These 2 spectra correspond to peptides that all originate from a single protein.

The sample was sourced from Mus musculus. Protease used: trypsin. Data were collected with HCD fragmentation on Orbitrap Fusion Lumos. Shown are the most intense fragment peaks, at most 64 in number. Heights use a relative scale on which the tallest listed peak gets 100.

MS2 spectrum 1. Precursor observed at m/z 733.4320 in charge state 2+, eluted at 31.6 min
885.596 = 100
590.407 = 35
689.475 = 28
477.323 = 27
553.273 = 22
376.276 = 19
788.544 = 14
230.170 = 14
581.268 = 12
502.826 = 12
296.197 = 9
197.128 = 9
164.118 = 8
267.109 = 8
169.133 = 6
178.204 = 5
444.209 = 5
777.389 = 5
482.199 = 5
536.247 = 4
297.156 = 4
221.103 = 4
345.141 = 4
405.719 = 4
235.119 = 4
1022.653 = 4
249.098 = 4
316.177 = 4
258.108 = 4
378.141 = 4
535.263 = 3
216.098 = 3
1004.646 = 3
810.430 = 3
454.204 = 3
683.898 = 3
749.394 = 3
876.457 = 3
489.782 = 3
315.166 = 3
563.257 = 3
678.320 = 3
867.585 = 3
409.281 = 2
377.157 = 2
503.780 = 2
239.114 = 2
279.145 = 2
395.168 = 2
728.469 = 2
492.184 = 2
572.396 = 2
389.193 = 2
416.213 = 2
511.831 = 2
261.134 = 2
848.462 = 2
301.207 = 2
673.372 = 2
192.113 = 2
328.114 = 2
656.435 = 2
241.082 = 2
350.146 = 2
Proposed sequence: VSQEHPVVLTK(tmt), probability 0.99
Annotated peaks: 885.596 y6, 590.407 y3, 689.475 y4, 477.323 y2, 553.273 a5, 376.276 y1, 788.544 y5, 230.170 tag ion, 581.268 b5, 502.826 y7-H2O²⁺, 296.197 internal PVV, 197.128 internal PV, 267.109 internal EH, 169.133 internal PV-CO, 444.209 b4, 777.389 b7, 482.199 internal SQEH, 297.156 b3-H2O, 345.141 internal SQE, 235.119 internal HP, 1022.653 y7, 249.098 internal EH-H2O, 258.108 internal QE, 216.098 internal SQ, 1004.646 y7-H2O, 683.898 y10²⁺, 749.394 a7, 876.457 b8, 315.166 b3, 563.257 b5-H2O, 678.320 b6, 867.585 y6-H2O, 409.281 internal PVVL, 377.157 internal QEH-H2O, 239.114 internal EH-CO, 395.168 internal QEH, 572.396 y3-H2O, 416.213 a4, 511.831 y7²⁺, 848.462 a8

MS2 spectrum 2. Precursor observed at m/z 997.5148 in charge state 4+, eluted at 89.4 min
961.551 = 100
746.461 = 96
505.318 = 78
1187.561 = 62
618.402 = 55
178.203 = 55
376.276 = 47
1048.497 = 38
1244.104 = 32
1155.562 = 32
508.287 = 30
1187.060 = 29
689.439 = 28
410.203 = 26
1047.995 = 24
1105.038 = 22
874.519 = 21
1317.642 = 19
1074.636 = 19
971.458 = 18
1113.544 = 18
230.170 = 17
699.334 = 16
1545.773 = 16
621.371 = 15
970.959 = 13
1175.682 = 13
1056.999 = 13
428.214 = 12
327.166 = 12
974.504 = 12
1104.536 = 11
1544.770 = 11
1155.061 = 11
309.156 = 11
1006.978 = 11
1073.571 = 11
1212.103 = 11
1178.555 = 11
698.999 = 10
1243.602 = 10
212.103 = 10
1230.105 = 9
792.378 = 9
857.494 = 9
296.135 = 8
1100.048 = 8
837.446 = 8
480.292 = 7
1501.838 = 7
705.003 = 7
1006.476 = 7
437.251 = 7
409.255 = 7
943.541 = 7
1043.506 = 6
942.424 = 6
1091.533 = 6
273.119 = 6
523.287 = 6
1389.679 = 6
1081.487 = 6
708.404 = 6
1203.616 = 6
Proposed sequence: VISHAISEHVEDAGVHSGDATLM(ox)LPTQTISQGAIEK(tmt), probability 0.99
Annotated peaks: 961.551 y7, 746.461 y5, 505.318 y2, 1187.561 b23²⁺ 13C, 618.402 y3, 376.276 y1, 1048.497 b21-H2O²⁺ 13C, 508.287 b5, 1187.060 b23²⁺, 689.439 y4, 1047.995 b21-H2O²⁺, 1105.038 b22-H2O²⁺ 13C, 874.519 y6, 1317.642 b12, 1074.636 y8, 971.458 b19²⁺ 13C, 1113.544 b22²⁺, 230.170 tag ion, 1545.773 b15 13C, 621.371 b6, 970.959 b19²⁺, 1175.682 y9, 1056.999 b21²⁺, 428.214 internal PTQT, 327.166 internal PTQ, 974.504 b9, 1104.536 b22-H2O²⁺, 1544.770 b15, 309.156 internal PTQ-H2O, 1006.978 b20²⁺ 13C, 1073.571 b10, 1243.602 b24²⁺, 857.494 y6-NH3, 296.135 internal SHA, 837.446 b8, 480.292 a5, 1501.838 y12, 705.003 b21³⁺, 1006.476 b20²⁺, 437.251 b4, 409.255 a4, 943.541 y7-H2O, 273.119 internal SQG, 708.404 b7

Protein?
Carbamoyl-phosphate synthase [ammonia], mitochondrial (Cps1, Q8C196).

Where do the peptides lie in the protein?
VSQEHPVVLTK (1158-1168), VISHAISEHVEDAGVHSGDATLMLPTQTISQGAIEK (1187-1222).

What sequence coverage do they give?
Residue count: 47 covered of 1500 total (3%).